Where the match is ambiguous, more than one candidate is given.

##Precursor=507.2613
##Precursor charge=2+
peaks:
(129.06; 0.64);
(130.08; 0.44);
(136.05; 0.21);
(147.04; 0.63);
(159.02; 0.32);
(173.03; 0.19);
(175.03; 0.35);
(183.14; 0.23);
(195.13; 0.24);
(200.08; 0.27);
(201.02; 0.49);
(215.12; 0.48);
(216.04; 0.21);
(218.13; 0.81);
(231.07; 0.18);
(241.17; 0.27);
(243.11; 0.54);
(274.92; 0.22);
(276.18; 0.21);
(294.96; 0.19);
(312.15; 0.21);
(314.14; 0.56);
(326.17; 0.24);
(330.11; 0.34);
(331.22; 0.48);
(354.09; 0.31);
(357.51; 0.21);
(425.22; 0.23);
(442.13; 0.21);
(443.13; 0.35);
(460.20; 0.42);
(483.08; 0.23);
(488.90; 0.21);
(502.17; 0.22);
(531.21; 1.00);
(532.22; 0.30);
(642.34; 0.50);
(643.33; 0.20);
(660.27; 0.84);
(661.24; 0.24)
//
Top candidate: [Ammonia-loss]-QELEAELAK (confidence 0.99)
Elemental formula: C44H72N10O17; Calculated monoisotopic mass: 1012.5077 Da; Error: +0.4 ppm; Backbone bonds with an ion: 6 of 8; From protein: Plectin (Plec, P30427); Organism: Rattus norvegicus; Neutral mass: 1012.508 Da; Order not fixed by the main ion series: Q1-L3
Explained peaks: 129.06 is y1-18 | 147.04 is y1 | 200.08 is y2-18 | 218.13 is y2 | 326.17 is a3 | 331.22 is y3 | 354.09 is b3 | 460.20 is y4 | 483.08 is b4 | 531.21 is y5 | 532.22 is y5 isotope | 660.27 is y6 | 661.24 is y6 isotope

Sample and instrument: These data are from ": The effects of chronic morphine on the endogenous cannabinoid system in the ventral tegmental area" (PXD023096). Species of origin: Rattus norvegicus. The sample: strain: Sprague Dawley; material: ventral tegmental area tissue; extract: RIPA lysate, SDS-PAGE in-gel trypsin digest. Spectra from Orbitrap Fusion Lumos. The fragment scans are low resolution (about ±0.5 m/z).